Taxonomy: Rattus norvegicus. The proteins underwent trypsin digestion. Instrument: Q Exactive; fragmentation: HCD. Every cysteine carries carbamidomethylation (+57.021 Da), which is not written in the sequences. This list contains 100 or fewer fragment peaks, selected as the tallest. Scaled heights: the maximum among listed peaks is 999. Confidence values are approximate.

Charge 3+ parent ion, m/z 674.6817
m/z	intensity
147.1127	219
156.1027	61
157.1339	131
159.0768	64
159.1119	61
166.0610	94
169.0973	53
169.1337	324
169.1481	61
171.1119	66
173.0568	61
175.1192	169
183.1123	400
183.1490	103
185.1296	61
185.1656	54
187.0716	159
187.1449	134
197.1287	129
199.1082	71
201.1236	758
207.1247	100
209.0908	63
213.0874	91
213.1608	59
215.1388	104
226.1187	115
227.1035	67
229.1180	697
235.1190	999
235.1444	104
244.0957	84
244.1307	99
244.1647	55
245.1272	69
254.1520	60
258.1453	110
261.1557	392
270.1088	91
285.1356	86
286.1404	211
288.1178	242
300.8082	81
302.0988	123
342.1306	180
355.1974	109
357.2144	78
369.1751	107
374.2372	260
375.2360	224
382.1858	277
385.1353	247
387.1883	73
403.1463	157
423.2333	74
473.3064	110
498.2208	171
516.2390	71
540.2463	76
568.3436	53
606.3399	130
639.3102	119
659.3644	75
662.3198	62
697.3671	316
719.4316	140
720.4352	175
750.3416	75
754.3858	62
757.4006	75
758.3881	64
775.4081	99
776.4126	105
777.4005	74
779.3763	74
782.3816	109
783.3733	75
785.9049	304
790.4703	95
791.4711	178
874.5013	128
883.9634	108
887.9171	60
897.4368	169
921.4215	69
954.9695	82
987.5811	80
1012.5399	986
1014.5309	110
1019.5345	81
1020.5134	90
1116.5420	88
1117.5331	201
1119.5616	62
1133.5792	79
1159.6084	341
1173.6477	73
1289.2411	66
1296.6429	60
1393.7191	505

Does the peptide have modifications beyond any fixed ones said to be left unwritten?
No, nothing to report.

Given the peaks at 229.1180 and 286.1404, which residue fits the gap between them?
The gap amounts to 57.0224; the matching residue is glycine (G) at residue mass 57.0215.

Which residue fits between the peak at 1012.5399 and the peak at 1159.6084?
The gap comes to 147.0685. The residue that fits is phenylalanine (F), residue mass 147.0684.

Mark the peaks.
y1 147.1127, a2 201.1236, b2 229.1180, y2-17 244.1307, a3 258.1453, y2 261.1557, internal-GET-18 270.1088, b3 286.1404, internal-GET 288.1178, internal-DGE 302.0988, y3-17 357.2144, y3 374.2372, internal-PHF 382.1858, internal-DGET 403.1463, y4 473.3064, b5-18 498.2208, internal-PANQEV 639.3102, y12^2 697.3671, y17^2 954.9695, y9 1012.5399, y10 1159.6084, y12 1393.7191

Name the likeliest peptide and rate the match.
{"LDGETIPHFPANQEVLNK": 0.98}
Apparently also in the isolation window: LTAHPAPSPEDLALSTGTIK [z=3] - b2 215.1388, b4 423.2333, y7 719.4316, b8 775.4081, y8 790.4703